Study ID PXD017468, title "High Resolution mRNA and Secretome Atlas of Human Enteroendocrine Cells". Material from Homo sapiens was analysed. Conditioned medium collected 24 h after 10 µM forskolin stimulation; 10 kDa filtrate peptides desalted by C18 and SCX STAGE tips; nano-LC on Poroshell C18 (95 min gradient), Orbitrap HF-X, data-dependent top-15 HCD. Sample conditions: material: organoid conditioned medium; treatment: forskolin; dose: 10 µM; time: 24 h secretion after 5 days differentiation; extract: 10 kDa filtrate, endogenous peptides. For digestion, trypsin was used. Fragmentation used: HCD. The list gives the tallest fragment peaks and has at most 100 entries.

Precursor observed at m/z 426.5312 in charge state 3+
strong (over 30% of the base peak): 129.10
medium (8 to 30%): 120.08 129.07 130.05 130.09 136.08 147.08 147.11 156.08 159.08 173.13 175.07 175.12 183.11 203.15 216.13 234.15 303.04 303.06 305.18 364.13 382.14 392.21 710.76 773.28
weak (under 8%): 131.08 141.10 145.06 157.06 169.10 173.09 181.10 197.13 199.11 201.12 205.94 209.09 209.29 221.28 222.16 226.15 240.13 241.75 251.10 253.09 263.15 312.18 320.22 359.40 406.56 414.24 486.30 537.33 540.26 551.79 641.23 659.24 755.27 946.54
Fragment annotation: 147.11 [y1 +K]; 234.15 [y2 +S]; 305.18 [y3 +A]; 392.21 [y4 +S]; 382.14 [b3 +EDH]; 659.24 [b5 +YN]; 773.28 [b6 +N]; 129.10 [y1-H2O]; 130.09 [y1-NH3]; 216.13 [y2-H2O]; 364.13 [b3-H2O]; 641.23 [b5-H2O]; 755.27 [b6-H2O]; 136.08 [Y immonium]
Peptide call: EDHYNNLSASK, 0.99
Mods: none; Error: +2.6 ppm; Backbone bonds with an ion: 7 of 10; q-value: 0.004; From protein: Keratin, type I cytoskeletal 19 (KRT19, P08727); Precursor neutral mass: 1276.572 Da; Peptide ends: one end was not made by the enzyme; Stretches of unproven order: E1-H3, Y4-N5